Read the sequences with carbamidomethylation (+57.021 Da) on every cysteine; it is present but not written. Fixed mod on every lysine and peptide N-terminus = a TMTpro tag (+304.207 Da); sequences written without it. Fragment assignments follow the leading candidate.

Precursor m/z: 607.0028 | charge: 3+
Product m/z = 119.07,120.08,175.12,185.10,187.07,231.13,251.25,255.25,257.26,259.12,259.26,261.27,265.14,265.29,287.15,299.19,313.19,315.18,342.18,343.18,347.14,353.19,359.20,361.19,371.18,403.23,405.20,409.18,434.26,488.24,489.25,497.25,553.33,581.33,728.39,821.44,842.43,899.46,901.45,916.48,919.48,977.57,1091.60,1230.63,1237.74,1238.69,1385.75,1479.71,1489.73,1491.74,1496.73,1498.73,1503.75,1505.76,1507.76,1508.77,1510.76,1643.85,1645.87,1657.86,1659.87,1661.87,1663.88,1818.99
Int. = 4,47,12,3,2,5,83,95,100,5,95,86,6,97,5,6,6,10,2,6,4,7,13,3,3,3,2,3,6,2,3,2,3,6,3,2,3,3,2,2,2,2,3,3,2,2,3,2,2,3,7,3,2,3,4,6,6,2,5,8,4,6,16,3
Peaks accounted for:
mz,ion
175.12,y(1)+
359.20,y(3)+
488.24,y(4)+
977.57,y(6)+
1091.60,y(7)+
1238.69,y(8)+
1385.75,y(9)+
434.26,b(1)+
581.33,b(2)+
728.39,b(3)+
842.43,b(4)+
899.46,b(5)+
342.18,y(3)-NH3+
553.33,a(2)+
1818.99,precursor+
120.08,immonium F
Assignment: EFFNGKEPSR (90%)
Theoretical neutral mass: 1817.9921 Da; Precursor error: -3.1 ppm; Cleavages seen: 8 of 9; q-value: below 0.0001; Neutral mass: 1817.987 Da; Residues the ladder does not order: P8-S9

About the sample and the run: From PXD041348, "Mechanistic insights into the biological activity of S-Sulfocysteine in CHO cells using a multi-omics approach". Sample origin: Cricetulus griseus. Conditions of this sample: run type: fraction series; strain: CHO-K1 GS; material: cells; extract: tryptic peptides, high pH reversed-phase fraction; fraction: fraction 3. The protease used was trypsin. The spectra were recorded on timsTOF Pro.